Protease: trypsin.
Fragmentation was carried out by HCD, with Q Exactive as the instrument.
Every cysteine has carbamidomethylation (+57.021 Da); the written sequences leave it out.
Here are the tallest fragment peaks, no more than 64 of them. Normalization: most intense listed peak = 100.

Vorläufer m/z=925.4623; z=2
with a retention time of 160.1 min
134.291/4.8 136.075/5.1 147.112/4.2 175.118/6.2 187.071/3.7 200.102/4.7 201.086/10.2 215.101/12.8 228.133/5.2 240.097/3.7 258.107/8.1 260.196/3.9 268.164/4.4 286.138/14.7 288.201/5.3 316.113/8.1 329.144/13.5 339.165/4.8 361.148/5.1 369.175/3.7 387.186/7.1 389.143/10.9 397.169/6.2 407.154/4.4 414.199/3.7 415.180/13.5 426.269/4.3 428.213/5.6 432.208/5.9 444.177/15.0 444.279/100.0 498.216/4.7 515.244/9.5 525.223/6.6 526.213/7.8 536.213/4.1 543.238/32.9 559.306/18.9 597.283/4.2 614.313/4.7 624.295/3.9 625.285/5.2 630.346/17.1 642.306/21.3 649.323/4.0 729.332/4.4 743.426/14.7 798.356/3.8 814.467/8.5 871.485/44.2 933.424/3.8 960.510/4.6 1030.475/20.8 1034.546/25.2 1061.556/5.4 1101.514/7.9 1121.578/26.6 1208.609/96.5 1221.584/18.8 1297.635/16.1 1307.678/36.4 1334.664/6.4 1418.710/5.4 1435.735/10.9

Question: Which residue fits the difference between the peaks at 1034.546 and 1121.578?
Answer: The match is serine (S): gap 87.032, residue mass 87.032.

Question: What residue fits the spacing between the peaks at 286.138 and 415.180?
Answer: gap=129.042; residue=glutamate (E); residue mass=129.043

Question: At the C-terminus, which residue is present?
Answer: Lysine, i.e. K.

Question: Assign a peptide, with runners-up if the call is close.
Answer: {"VN[Deamidated]AEQVSSYGALADPSLK": 0.98}

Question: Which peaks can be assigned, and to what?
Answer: 147.11: y(1) | 260.20: y(2) | 444.28: y(4) | 559.31: y(5) | 630.35: y(6) | 743.43: y(7) | 814.47: y(8) | 871.49: y(9) | 1034.55: y(10) | 1121.58: y(11) | 1208.61: y(12) | 1307.68: y(13) | 1435.74: y(14) | 215.10: b(2) | 286.14: b(3) | 415.18: b(4) | 543.24: b(5) | 642.31: b(6) | 729.33: b(7) | 426.27: y(4)-H2O | 1418.71: y(14)-NH3 | 397.17: b(4)-H2O | 525.22: b(5)-H2O | 526.21: b(5)-NH3 | 624.30: b(6)-H2O | 625.29: b(6)-NH3 | 798.36: b(8)-H2O | 387.19: a(4) | 515.24: a(5) | 614.31: a(6) | 187.07: N[Deamidated]A internal | 201.09: AE internal | 228.13: QV internal | 240.10: EQ-H2O internal | 258.11: EQ internal | 316.11: N[Deamidated]AE internal | 329.14: AEQ internal | 428.21: AEQV internal | 136.08: immonium Y

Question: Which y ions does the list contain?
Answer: y1, y2, y4, y5, y6, y7, y8, y9, y10, y11, y12, y13 and y14.